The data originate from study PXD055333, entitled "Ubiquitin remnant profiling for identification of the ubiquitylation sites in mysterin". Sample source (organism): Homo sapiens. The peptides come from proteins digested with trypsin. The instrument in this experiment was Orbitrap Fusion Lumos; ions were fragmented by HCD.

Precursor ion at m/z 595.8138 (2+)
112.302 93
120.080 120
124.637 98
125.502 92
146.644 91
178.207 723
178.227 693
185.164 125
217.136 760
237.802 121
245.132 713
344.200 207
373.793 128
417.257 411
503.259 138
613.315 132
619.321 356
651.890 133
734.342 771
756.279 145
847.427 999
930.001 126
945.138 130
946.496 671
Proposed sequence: MLVLDSDK[+114.0429]R
Match probability: 0.99
Modified residues: a diglycine remnant of ubiquitin on K8
Formula: C49H87N15O17S
Calculated mass: 1189.6125 Da
Precursor error: +0.5 ppm
Cleavages seen: 5 of 8
From protein: Mitogen-activated protein kinase 14 (MAPK14, Q16539)
Protein positions: 288-296
Observed mass: 1189.613 Da
Residues the ladder does not order: M1-L2, S6-D7, K8-R9
Peaks accounted for:
217.136  a2
245.132  b2
344.200  b3
417.257  y2
619.321  y4
734.342  y5
847.427  y6
946.496  y7